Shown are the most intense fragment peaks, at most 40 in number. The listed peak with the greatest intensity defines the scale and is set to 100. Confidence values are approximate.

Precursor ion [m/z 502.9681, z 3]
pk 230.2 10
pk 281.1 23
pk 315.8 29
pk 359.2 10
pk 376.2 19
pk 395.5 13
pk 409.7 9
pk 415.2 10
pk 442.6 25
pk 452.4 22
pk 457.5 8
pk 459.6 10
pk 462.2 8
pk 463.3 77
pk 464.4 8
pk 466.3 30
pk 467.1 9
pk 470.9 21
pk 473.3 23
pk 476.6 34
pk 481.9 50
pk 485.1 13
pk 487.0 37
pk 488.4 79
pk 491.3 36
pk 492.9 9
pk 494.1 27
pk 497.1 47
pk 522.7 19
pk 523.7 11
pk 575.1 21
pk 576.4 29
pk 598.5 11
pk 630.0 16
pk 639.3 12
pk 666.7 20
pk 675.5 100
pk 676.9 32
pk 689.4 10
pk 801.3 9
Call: [+229.1629]-ERDSTLISK[+229.1629]
Probability correct: 0.99
Also possible: none
Molecular formula: C59[13C]8H117N15[15N]2O21 | Calculated mass: 1505.8819 Da | Backbone bonds with an ion: 6 of 8 | Protein: Endoribonuclease Dicer (DICER1, Q9UPY3) | Residues: 292-300 | Order not fixed by the main ion series: R2-D3, S4-T5
Explained peaks:
- b3^2, 315.8
- b1 or b4^2, 359.2
- y1, 376.2
- b5^2, 409.7
- y2, 463.3
- y2+i, 464.4
- b6^2, 466.3
- b7^2, 522.7
- y8^2, 575.1
- y3, 576.4
- y4, 689.4

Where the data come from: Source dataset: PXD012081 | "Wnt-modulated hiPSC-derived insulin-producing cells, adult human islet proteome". This one is from Homo sapiens. Sample details: run type: fraction series; material: hiPSC-derived pancreatic endocrine cells and adult pancreatic islets (mixed in TMT pool); extract: basic pH reversed-phase peptide fraction. The protein sample was treated with trypsin for digestion. Tandem mass spectra were obtained on Orbitrap Fusion by means of CID fragmentation. The fragment scans are low resolution (about ±0.5 m/z).